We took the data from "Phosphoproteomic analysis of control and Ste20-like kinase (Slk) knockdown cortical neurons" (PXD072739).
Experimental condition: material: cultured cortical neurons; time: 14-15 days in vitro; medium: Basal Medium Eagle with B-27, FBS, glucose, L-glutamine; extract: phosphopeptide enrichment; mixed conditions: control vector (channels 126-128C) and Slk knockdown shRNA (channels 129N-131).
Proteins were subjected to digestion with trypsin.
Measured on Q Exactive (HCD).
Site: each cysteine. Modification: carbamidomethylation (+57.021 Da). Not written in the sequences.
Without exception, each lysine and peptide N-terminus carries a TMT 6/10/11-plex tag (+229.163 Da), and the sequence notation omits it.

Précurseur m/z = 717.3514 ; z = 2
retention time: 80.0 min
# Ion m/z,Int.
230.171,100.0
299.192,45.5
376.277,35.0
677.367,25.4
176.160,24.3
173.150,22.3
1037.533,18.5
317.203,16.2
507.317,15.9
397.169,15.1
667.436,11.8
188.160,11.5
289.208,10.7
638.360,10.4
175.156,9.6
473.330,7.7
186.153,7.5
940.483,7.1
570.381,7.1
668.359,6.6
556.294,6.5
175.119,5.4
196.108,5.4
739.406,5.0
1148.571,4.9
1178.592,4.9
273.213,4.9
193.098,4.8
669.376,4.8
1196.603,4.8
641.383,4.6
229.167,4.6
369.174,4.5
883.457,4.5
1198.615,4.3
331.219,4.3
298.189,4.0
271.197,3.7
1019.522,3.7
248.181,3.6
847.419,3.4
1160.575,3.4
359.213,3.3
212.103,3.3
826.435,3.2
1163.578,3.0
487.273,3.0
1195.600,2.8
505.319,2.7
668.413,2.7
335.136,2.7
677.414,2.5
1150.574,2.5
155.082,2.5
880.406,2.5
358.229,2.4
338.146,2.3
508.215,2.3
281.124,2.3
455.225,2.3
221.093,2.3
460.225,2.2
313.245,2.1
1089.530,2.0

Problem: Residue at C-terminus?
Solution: Lysine, symbol K.

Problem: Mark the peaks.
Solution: 376.277 -> y(1) +K, 507.317 -> y(2) +M, 638.360 -> y(3) +M, 739.406 -> y(4) +T, 826.435 -> y(5) +S, 883.457 -> y(6) +G, 940.483 -> y(7) +G, 1037.533 -> y(8) +P, 397.169 -> b(1) +S(ph), 1019.522 -> y(8)-H2O, 369.174 -> a(1), 668.359 -> p-H3PO4++, 212.103 -> internal-PGG, 230.171 -> cleaved tag

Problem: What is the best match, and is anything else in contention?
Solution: S(ph)PGGSTMMK
Probability: 0.99